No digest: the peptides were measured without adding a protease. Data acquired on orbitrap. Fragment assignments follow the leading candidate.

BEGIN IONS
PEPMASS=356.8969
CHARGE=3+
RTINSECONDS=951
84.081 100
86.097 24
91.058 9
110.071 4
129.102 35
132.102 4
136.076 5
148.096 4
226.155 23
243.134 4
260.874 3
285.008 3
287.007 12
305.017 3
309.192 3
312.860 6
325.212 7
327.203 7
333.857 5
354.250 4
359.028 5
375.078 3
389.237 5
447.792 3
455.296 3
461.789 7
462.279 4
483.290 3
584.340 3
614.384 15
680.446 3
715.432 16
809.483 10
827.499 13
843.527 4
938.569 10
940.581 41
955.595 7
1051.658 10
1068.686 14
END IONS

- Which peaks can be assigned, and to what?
  132.10 (y1) | 389.24 (y3) | 614.38 (y5) | 715.43 (y6) | 843.53 (y7) | 940.58 (y8) | 226.16 (b2) | 354.25 (b3) | 455.30 (b4) | 680.45 (b6) | 243.13 (y2-18) | 461.79 (y8-18(2+)) | 462.28 (y8-17(2+)) | 309.19 (int. PKT-18) | 327.20 (int. PKT) | 483.29 (int. PKKE) | 84.08 (imm(K-17)) | 86.10 (imm(L/I))

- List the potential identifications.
  KPKTPKKEL [firm]

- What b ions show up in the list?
  b2, b3, b4 and b6.

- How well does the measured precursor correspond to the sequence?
  The m/z calculates to 356.8974, so the error is -1.3 ppm.

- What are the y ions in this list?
  y1, y3, y5, y6, y7 and y8.